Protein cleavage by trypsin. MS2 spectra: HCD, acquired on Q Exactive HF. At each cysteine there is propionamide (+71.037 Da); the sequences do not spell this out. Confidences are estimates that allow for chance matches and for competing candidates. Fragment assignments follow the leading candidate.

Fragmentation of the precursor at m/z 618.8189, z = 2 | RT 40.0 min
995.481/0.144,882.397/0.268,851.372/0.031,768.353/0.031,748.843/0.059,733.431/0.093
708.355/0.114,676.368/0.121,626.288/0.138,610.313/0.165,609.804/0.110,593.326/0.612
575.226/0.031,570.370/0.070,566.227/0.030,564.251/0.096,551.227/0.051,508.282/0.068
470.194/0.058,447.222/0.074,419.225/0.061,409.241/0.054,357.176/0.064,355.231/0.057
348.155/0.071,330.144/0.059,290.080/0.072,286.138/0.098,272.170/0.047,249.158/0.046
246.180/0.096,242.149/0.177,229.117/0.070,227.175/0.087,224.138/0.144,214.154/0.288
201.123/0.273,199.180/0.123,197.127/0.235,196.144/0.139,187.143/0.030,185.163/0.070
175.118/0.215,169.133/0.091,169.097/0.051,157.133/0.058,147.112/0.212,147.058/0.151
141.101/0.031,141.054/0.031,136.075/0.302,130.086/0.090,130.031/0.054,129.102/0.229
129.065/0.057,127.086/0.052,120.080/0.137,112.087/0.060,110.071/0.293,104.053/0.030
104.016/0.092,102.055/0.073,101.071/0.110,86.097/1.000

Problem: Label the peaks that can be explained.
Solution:
Imm-L/I 86.097
a1 101.071
y1-H2O 129.102
y1-NH3 130.086
Imm-Y 136.075
y1 147.112
internal-LI-CO 199.180
a2 214.154
b2-H2O 224.138
internal-LI 227.175
b2 242.149
y2 246.180
internal-CD 290.080
internal-PSY-H2O 330.144
internal-PSY 348.155
b3 355.231
y3 409.241
internal-PSYV 447.222
y5 593.326
parent-H2O²⁺ 609.804
b5-H2O 626.288
y6 708.355
y7 882.397
y8 995.481

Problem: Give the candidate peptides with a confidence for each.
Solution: QLICDPSYVK
Certainty: 99%
Could also be: n/a

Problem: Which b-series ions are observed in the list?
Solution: b2 and b3.

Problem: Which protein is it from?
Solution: Rab GDP dissociation inhibitor beta (GDI2, P50395), residues 279 to 288.

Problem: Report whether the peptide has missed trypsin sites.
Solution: Zero missed sites.